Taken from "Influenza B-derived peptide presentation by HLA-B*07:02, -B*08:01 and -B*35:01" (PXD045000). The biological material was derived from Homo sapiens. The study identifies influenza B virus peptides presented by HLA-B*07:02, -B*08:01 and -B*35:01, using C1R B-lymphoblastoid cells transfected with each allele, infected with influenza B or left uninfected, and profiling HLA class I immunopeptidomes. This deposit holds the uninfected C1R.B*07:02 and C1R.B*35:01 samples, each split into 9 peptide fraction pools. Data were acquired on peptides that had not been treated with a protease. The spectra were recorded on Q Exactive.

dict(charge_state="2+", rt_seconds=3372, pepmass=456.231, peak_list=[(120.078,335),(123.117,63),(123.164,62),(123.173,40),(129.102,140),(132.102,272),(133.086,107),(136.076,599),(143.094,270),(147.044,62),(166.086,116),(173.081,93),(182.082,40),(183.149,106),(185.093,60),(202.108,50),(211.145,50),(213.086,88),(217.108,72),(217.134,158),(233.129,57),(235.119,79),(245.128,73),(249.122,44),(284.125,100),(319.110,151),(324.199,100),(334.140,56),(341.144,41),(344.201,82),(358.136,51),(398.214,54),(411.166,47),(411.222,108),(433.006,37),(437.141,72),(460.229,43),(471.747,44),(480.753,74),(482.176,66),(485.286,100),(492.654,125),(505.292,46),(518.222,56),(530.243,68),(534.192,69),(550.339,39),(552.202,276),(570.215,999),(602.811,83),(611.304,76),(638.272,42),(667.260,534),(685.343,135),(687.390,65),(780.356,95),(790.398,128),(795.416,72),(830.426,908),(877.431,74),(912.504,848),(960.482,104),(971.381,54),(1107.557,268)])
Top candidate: DPAGGGDPIL
Confidence: 0.99
PTMs: none
Monoisotopic mass: 910.4396 Da
Backbone bonds with an ion: 6 of 9
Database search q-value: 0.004
Protein: Cytochrome c oxidase subunit 1 (MT-CO1, P00395)
Protein positions: 221-230
Peak identities:
- b_7, 570.215
- b_8, 667.260
- b_7-H2O, 552.202
- y_1, 132.102
- b_3, 284.125
- b_9, 780.356
- b_2, 213.086
- a_2, 185.093
- b_4, 341.144